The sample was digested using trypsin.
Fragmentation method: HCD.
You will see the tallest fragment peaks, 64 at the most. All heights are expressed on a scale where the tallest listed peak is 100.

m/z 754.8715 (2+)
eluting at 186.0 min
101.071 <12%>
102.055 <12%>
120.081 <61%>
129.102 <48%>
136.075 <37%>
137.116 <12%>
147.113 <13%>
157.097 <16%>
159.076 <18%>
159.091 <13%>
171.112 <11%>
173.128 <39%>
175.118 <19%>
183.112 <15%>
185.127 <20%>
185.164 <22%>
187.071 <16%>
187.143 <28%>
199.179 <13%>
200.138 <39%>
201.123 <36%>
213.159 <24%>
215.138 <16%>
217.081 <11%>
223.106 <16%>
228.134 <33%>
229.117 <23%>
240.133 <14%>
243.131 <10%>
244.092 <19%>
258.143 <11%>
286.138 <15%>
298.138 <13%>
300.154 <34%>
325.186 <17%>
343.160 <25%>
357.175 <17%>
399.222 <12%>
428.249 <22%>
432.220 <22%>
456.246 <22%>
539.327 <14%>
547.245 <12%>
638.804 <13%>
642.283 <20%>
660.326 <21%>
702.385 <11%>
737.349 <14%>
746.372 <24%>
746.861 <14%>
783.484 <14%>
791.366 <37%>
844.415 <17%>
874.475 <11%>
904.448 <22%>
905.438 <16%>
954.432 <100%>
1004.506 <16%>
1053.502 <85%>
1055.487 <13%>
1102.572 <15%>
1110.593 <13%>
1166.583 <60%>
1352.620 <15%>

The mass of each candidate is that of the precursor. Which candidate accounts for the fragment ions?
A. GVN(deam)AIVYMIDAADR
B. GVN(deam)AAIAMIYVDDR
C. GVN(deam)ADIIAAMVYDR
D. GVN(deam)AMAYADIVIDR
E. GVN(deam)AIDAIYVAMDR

The answer is A. b and y ions that find a matching peak: 11 for A, 4 for B, 4 for C, 4 for D and 6 for E.

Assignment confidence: 99%
Annotation: y1 175.118, y4 432.220, y5 547.245, y6 660.326, y7 791.366, y8 954.432, y9 1053.502, y10 1166.583, b2 157.097, b4 343.160, b5 456.246, a2 129.102, a5 428.249, internal VN(deam)A 286.138, internal N(deam)AI 300.154, internal VN(deam)AI 399.222, immonium Y 136.075